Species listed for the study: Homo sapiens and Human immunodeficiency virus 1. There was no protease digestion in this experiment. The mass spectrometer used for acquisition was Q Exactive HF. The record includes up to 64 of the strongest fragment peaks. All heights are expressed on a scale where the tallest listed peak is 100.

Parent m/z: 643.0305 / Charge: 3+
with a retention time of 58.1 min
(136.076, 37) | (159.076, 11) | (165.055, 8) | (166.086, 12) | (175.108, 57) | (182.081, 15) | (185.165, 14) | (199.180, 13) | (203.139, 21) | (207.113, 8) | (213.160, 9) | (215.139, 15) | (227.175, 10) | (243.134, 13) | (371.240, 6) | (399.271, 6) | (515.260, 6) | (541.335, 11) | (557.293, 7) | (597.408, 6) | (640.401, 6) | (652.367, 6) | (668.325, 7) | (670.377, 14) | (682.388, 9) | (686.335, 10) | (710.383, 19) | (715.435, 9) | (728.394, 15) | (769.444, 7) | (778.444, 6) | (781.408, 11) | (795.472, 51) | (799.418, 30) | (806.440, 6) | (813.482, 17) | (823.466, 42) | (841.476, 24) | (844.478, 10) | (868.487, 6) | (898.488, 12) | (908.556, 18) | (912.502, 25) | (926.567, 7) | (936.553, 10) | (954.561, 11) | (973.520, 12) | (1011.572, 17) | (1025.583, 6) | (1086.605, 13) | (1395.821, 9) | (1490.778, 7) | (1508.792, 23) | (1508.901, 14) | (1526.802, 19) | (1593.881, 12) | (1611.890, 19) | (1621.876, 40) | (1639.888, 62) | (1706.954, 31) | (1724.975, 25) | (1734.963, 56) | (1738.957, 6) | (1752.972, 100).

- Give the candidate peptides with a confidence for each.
  1. EDKKNIILEEGKEILVG 0.99

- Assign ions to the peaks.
  175.11 -> y2 | 185.17 -> int(LV-CO) | 199.18 -> int(II-CO) | 213.16 -> int(LV) | 215.14 -> int(LE-CO) | 227.18 -> int(II) | 243.13 -> int(LE) | 371.24 -> int(KKN) | 640.40 -> y6-H2O | 710.38 -> b6-H2O | 715.44 -> y7 | 728.39 -> b6 | 769.44 -> y14-NH3(2+) | 813.48 -> a7 | 823.47 -> b7-H2O | 841.48 -> b7 | 844.48 -> y8 | 926.57 -> a8 | 936.55 -> b8-H2O | 954.56 -> b8 | 973.52 -> y9 | 1086.61 -> y10 | 1508.79 -> b13-H2O | 1526.80 -> b13 | 1611.89 -> a14 | 1621.88 -> b14-H2O | 1639.89 -> b14 | 1724.98 -> a15 | 1734.96 -> b15-H2O | 1752.97 -> b15